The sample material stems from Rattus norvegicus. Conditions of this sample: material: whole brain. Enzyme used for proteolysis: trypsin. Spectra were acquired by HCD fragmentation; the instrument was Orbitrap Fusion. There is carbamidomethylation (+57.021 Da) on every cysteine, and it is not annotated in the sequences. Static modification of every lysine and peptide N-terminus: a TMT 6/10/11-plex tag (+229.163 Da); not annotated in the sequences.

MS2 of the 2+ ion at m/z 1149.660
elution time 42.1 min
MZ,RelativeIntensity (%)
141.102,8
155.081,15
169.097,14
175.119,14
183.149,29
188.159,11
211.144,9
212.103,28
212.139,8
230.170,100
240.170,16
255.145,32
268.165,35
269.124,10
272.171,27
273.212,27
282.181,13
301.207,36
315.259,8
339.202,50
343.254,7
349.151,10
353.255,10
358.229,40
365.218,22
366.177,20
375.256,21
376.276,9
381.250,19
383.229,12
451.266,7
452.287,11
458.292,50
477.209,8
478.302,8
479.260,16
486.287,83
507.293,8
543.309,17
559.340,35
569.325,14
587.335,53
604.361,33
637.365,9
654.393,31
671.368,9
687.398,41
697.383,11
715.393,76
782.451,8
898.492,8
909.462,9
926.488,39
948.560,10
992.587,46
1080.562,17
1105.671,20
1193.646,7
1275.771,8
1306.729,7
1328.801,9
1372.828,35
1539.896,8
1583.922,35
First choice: AGQTQPNPGILPIQPALTPR
Estimated probability: 99%
Modifications: only the fixed ones; Neutral mass: 2297.305 Da
Explained peaks:
ion	m/z
PA-CO internal	141.102
PG internal	155.081
PA internal	169.097
y1	175.119
LP-CO internal	183.149
LP internal	211.144
PN internal	212.103
whole tag	230.170
y2-NH3	255.145
PGI internal	268.165
NPG internal	269.124
y2	272.171
a1	273.212
PAL internal	282.181
b1	301.207
PIQ internal	339.202
b2	358.229
PNPG internal	366.177
PGIL internal	381.250
PALT internal	383.229
LPIQ internal	452.287
a3	458.292
PGILP internal	478.302
PNPGI internal	479.260
b3	486.287
PIQPA internal	507.293
a4	559.340
b4-H2O	569.325
b4	587.335
y6-NH3	637.365
y6	654.393
a5	687.398
b5-H2O	697.383
b5	715.393
y7	782.451
a7	898.492
b7-NH3	909.462
b7	926.488
y9	992.587
b9	1080.562
y10	1105.671
b10	1193.646
y12	1275.771
b11	1306.729
y13	1372.828
y15	1583.922